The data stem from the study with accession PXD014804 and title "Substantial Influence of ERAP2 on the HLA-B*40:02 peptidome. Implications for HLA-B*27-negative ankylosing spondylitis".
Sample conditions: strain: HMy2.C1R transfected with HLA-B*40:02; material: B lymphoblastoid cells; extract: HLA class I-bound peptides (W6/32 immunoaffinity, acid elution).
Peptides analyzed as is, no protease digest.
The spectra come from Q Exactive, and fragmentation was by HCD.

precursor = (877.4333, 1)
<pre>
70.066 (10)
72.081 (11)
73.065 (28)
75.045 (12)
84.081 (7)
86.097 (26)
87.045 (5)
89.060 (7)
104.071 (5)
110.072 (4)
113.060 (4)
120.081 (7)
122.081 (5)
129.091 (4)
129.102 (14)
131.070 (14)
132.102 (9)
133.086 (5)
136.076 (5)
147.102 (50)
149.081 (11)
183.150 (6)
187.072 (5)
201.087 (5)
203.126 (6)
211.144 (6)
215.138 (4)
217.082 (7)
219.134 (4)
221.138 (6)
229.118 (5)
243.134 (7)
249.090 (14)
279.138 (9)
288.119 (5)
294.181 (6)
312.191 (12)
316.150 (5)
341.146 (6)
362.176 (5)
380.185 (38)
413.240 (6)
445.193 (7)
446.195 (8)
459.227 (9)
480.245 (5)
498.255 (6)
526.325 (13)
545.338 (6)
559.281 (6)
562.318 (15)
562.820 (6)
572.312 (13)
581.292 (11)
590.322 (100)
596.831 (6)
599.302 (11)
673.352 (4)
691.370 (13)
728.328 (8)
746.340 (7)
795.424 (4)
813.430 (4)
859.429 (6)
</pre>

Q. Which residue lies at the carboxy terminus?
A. Leucine or isoleucine, L/I.

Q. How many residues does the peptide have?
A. A total of 8 residues.

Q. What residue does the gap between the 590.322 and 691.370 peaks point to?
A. That is a gap of 101.048, so it matches threonine (T) (residue mass 101.048).

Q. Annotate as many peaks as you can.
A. imm. P = 70.066 | imm. L/I = 86.097 | y1 = 132.102 | internal PL-CO = 183.150 | b2 = 187.072 | internal PL = 211.144 | y2-CH4SO = 215.138 | internal TM(+15.99) = 249.090 | y2 = 279.138 | b3 = 288.119 | internal TPL-H2O = 294.181 | internal TPL = 312.191 | y3-H2O = 362.176 | y3 = 380.185 | internal TPLT = 413.240 | internal PLTM(+15.99) = 459.227 | b5-H2O = 480.245 | b5 = 498.255 | y5-CH4SO = 526.325 | y5-H2O = 572.312 | b6-H2O = 581.292 | y5 = 590.322 | b6 = 599.302 | y6 = 691.370 | b7-H2O = 728.328 | b7 = 746.340 | parent-CH4SO = 813.430 | parent-H2O = 859.429

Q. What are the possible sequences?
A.
#1 GETPLTM(+15.99)L | 0.99

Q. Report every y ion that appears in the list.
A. y1, y2, y3, y5 and y6.